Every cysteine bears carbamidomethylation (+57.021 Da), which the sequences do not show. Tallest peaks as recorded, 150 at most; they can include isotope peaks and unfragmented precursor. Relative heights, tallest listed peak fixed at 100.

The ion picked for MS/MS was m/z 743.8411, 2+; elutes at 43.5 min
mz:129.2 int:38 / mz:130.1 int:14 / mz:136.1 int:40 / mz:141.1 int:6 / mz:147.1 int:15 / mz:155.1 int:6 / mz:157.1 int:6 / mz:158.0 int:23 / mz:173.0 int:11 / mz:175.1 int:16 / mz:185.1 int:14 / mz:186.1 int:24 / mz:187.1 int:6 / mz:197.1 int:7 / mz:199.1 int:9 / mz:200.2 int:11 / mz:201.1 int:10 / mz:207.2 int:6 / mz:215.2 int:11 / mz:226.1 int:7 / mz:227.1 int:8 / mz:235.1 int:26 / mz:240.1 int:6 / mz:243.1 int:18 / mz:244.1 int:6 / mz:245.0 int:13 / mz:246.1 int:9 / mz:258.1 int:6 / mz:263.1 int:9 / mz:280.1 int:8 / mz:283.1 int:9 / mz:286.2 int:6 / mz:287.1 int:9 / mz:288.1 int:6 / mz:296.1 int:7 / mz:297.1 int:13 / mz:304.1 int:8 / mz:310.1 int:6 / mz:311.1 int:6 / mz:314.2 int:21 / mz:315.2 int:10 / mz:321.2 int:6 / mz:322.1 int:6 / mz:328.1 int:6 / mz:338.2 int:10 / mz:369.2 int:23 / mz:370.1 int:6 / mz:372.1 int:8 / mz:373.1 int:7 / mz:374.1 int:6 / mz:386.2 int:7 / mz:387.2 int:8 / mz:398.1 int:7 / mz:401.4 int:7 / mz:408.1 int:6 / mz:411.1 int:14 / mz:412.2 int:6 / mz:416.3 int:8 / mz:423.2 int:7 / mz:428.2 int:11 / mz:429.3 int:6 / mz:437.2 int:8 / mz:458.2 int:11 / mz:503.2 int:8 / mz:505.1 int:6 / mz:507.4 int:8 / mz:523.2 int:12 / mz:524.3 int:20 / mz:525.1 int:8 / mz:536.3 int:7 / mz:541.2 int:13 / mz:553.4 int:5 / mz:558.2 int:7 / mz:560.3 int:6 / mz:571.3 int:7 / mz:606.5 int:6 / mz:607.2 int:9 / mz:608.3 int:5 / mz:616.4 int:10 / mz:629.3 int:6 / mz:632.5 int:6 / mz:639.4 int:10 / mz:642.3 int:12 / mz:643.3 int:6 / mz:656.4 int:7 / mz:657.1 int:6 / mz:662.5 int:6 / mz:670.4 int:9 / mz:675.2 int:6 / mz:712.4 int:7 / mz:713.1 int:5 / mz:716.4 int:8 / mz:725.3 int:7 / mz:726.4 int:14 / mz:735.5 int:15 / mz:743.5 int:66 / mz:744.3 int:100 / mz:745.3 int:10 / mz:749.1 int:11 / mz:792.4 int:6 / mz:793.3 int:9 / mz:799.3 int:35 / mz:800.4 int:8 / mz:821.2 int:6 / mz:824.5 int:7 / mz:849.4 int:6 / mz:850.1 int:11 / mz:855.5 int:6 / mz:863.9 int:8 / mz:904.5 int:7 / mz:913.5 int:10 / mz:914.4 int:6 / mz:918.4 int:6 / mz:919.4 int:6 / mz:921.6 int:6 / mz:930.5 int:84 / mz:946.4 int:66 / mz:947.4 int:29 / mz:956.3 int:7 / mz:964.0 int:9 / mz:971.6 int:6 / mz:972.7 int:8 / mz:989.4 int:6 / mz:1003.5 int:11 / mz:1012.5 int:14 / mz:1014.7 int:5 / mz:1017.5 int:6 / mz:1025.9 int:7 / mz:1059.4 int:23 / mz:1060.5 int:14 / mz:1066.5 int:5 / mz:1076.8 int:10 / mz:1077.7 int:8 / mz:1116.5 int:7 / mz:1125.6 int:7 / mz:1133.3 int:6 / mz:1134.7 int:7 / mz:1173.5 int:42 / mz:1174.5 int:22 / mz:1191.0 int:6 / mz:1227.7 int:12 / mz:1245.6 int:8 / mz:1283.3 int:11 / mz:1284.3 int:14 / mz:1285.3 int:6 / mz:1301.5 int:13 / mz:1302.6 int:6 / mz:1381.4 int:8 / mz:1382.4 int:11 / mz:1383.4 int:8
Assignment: NAQNIFCDSVYR, probability 99%
Modified residues: only the fixed ones | Chemical formula: C63H95N19O21S | Mass error: +0.4 ppm | Intensity explained: 29% | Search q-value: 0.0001 | Source protein: Nebulin (NEB, P20929) | Residues: 5596-5607 | Residues the ladder does not order: N1-A2, D8-S9
Assignments:
mz,ion
946.4,y7
1173.5,y9
136.1,Y immonium
799.3,y6
947.4,y7 13C
186.1,b2
1059.4,y8
158.0,a2 or y1-NH3
1174.5,y9 13C
314.2,b3
524.3,y4 or b5-NH3
175.1,y1
411.1,b4-NH3
1060.5,y8 13C
1301.5,y10
297.1,b3-NH3
541.2,b5
523.2,b5-H2O
428.2,b4
639.4,y5
338.2,y2
437.2,y3
800.4,y6 13C
296.1,b3-H2O
286.2,a3
157.1,y1-H2O
321.2,y2-NH3
1302.6,y10 13C

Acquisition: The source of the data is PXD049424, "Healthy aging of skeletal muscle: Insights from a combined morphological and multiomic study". Species: Homo sapiens. Cryosections lysed in SDS buffer with sonication, reduced (TCEP), alkylated (IAA), S-Trap trypsin digestion; nano-LC C18 120 min gradient, DIA acquisition on Orbitrap with iRT standards; MaxQuant library-based LFQ. Experimental condition: material: skeletal muscle biopsy; clinical group: healthy (no neuromuscular disorder); extract: whole tissue protein lysate, tryptic digest. The proteins were cleaved with trypsin. The fragmentation method was HCD, and the measurements were made on Orbitrap Fusion Lumos. Fragment tolerance: 0.5 m/z.